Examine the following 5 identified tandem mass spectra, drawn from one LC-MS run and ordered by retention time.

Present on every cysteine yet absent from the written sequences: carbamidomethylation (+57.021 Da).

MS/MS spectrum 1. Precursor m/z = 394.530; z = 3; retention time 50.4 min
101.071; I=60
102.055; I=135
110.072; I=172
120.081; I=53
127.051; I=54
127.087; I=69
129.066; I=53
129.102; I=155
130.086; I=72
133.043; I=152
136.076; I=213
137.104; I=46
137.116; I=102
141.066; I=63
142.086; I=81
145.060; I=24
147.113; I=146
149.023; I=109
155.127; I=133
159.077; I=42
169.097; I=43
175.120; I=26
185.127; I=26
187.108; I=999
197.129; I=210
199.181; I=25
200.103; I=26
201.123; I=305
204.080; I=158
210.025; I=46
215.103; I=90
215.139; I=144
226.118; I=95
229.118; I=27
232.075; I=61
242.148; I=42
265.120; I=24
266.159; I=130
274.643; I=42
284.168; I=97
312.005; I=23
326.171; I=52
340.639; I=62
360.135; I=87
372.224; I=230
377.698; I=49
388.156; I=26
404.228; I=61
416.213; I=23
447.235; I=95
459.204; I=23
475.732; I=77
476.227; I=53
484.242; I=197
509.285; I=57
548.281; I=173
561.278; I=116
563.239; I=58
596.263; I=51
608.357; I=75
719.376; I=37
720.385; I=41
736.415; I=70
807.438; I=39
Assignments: {"101.071": "imm Q", "110.072": "imm H", "129.102": "y1-H2O", "130.086": "y1-NH3", "133.043": "imm C(cam)", "147.113": "y1", "187.108": "a2", "215.103": "b2", "360.135": "int(CAQ)", "372.224": "y3", "404.228": "y7++", "459.204": "int(VCAQ)", "475.732": "y8-NH3++", "484.242": "y8++", "509.285": "y4", "608.357": "y5", "719.376": "y6-NH3", "736.415": "y6", "807.438": "y7"}
Candidate: DVCAQVHPQK - confident
PTMs: only the fixed ones; Matched intensity: 44%; Bond coverage: 7 of 9; From protein: Prostate-specific antigen (KLK3, P07288)

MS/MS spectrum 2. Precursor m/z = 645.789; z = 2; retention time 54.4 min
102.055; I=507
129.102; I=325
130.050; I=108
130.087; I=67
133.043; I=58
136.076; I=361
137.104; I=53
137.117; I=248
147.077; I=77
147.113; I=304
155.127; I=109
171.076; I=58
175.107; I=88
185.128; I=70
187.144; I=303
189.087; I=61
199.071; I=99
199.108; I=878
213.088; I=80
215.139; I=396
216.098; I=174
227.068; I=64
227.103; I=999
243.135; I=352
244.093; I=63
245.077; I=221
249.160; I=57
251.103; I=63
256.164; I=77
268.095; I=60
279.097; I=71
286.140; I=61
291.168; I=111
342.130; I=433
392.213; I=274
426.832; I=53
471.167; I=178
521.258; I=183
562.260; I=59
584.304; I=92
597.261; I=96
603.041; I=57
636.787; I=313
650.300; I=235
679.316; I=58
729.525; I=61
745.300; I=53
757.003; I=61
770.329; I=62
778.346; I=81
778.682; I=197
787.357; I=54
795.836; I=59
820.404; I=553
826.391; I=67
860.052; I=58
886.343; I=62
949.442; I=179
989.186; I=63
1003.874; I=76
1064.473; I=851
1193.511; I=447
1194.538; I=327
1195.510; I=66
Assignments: {"102.055": "imm E", "129.102": "y1-H2O", "130.087": "y1-NH3", "147.113": "y1", "199.108": "a2", "215.139": "int(LE-CO)", "227.068": "int(ED-H2O)", "227.103": "b2", "243.135": "int(LE)", "245.077": "int(ED)", "291.168": "y3", "342.130": "b3", "392.213": "y4", "471.167": "b4", "521.258": "y5", "597.261": "y11++", "636.787": "prec-H2O++", "650.300": "y6", "770.329": "b7", "820.404": "y8", "949.442": "y9", "1064.473": "y10", "1193.511": "y11"}
Candidate: PEDEGLEETGSK - confident
PTMs: none; Matched intensity: 67%; Bond coverage: 9 of 11; From protein: Vacuolar fusion protein MON1 homolog B (MON1B, Q7L1V2)

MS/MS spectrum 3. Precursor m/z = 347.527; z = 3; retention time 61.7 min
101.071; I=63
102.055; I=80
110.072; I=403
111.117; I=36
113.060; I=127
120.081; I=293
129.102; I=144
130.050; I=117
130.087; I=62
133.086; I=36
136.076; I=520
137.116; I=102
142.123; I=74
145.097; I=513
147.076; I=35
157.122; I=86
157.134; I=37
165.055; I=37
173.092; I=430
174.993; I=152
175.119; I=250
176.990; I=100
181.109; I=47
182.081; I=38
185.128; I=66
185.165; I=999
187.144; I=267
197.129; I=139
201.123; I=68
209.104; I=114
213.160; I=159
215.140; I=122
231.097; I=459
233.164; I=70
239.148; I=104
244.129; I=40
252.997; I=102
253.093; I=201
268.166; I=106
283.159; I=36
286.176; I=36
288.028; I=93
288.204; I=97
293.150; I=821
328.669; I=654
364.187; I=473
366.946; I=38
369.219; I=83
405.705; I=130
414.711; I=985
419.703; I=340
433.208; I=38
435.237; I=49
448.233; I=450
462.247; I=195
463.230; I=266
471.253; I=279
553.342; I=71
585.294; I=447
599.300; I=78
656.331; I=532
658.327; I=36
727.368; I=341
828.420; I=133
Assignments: {"110.072": "imm H", "145.097": "int(TA-CO)", "173.092": "int(TA)", "175.119": "y1", "181.109": "int(AH-CO)", "185.165": "a2", "187.144": "int(LT-CO)", "197.129": "int(LT-H2O)", "209.104": "int(AH)", "213.160": "b2", "215.140": "int(LT)", "244.129": "int(TAA)", "268.166": "int(LTA-H2O)", "286.176": "int(LTA)", "288.204": "y2", "293.150": "y4++", "328.669": "y5++", "364.187": "y6++", "405.705": "y7-H2O++", "414.711": "y7++", "448.233": "y3", "462.247": "y8-H2O++", "471.253": "y8++", "585.294": "y4", "656.331": "y5", "727.368": "y6", "828.420": "y7"}
Candidate: VLTAAHCIR - probable; else VLTAAHCLR - unlikely
PTMs: only the fixed ones; Matched intensity: 68%; Bond coverage: 8 of 8

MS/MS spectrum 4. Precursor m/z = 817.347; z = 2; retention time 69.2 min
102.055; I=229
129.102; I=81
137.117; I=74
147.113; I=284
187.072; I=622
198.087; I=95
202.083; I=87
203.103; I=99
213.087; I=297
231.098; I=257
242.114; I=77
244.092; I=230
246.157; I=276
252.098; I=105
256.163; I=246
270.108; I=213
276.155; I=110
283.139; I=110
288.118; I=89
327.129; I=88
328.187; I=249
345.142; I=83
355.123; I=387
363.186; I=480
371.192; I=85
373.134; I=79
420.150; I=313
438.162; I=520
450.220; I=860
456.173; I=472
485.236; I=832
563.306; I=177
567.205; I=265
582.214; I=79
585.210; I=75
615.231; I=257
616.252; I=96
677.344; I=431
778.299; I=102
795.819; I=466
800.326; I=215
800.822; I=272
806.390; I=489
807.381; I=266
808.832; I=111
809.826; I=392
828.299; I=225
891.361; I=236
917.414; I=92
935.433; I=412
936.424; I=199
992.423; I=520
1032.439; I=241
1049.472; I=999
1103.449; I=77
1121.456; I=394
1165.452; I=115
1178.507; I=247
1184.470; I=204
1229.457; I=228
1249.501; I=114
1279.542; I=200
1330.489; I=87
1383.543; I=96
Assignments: {"102.055": "imm E", "129.102": "y1-H2O", "147.113": "y1", "187.072": "int(GE)", "198.087": "a3", "203.103": "int(ET-CO)", "213.087": "int(ET-H2O)", "231.098": "int(ET)", "244.092": "int(EN)", "270.108": "int(GET-H2O)", "276.155": "y2", "288.118": "int(GET)", "327.129": "a4", "345.142": "int(TEN)", "355.123": "b4", "363.186": "y3", "373.134": "int(ENE)", "438.162": "b5-H2O", "450.220": "y4", "456.173": "b5", "563.306": "y5", "567.205": "b6-H2O", "585.210": "b6", "677.344": "y6", "806.390": "y7", "808.832": "prec-NH3++", "828.299": "b8", "917.414": "y8-H2O", "935.433": "y8", "1032.439": "y9-NH3", "1049.472": "y9", "1178.507": "y10", "1184.470": "b11"}
Candidate: [-17.0265]-QGGETENEENLSSEK - confident
PTMs: cyclisation to pyroglutamate on the N-terminus; Matched intensity: 58%; Bond coverage: 11 of 14; From protein: Protein transport protein Sec16A (SEC16A, O15027)

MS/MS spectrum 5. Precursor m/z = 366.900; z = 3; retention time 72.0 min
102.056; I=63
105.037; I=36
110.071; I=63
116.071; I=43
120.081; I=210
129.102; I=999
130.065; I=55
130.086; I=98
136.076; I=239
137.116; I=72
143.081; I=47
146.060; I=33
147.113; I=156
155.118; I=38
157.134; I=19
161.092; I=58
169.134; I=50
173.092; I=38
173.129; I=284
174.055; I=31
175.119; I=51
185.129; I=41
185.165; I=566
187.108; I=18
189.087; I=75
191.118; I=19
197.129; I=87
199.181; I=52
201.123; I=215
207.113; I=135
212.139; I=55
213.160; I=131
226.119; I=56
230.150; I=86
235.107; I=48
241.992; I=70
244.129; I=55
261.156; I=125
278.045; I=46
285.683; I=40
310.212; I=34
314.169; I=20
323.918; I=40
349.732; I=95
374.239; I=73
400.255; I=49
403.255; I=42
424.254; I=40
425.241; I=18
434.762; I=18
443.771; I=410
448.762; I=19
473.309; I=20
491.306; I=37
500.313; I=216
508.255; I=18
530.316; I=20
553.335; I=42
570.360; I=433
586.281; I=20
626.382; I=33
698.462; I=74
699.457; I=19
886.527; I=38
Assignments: {"129.102": "y1-H2O", "130.086": "y1-NH3", "147.113": "y1", "161.092": "int(ST-CO)", "169.134": "int(PV-CO)", "173.129": "int(LS-CO)", "185.165": "a2", "189.087": "int(ST)", "197.129": "int(PV)", "201.123": "int(LS)", "212.139": "int(TK-H2O)", "213.160": "b2", "230.150": "int(TK)", "244.129": "y2-NH3", "261.156": "y2", "285.683": "y5++", "310.212": "int(PVL)", "349.732": "y6++", "374.239": "y3", "400.255": "y7++", "424.254": "int(PVLN)", "434.762": "y8-H2O++", "443.771": "y8++", "473.309": "y4", "491.306": "y9-H2O++", "500.313": "y9++", "553.335": "y5-NH3", "570.360": "y5", "626.382": "b6", "698.462": "y6", "886.527": "y8"}
Candidate: VLSTKPVLNK - confident
PTMs: none; Matched intensity: 73%; Bond coverage: 9 of 9; From protein: Acid ceramidase (ASAH1, Q13510)

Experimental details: Source species: Homo sapiens. The study characterizes the proteome of gland-confined prostate tumors and adjacent non-malignant prostate tissue from formalin-fixed paraffin-embedded radical prostatectomy specimens. Tissue lysates were quantified against a Super-SILAC spike-in standard and fractionated by strong anion exchange; this part holds fractions from four specimens. Recorded for this sample: material: prostate tissue (FFPE); method: Super-SILAC spike-in, Q Exactive; extract: whole cell protein extract, FASP, SAX fractionated. Acquired with HCD fragmentation.